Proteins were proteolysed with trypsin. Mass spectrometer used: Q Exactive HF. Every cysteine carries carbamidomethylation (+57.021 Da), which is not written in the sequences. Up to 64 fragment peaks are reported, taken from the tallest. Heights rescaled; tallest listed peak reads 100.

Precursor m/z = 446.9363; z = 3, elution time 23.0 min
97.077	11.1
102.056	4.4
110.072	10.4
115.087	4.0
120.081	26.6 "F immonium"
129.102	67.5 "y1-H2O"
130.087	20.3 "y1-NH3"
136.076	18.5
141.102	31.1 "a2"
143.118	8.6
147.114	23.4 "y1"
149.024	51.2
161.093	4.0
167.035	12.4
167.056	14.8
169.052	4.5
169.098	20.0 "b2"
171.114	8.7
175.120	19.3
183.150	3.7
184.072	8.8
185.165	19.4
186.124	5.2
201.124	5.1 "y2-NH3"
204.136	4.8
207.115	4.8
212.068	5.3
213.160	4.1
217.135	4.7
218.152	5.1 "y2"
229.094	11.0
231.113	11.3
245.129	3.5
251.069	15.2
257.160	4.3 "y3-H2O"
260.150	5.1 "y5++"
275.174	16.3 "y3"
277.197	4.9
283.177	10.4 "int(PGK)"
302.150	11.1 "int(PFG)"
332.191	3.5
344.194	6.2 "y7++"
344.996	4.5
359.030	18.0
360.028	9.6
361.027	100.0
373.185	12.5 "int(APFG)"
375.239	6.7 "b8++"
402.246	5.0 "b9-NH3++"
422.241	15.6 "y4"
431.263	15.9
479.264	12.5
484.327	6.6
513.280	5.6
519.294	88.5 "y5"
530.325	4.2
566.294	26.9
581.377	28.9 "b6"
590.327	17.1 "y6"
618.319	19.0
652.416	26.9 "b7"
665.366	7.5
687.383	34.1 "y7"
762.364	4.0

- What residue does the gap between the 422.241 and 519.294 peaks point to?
  The match is proline (P): gap 97.053, residue mass 97.053.

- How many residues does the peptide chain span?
  Residue count: 14.

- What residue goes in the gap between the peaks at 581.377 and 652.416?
  The step is 71.039; alanine (A) has residue mass 71.037 and matches it.

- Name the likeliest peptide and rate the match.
  1) APGKKVAPAPFGAK (99%)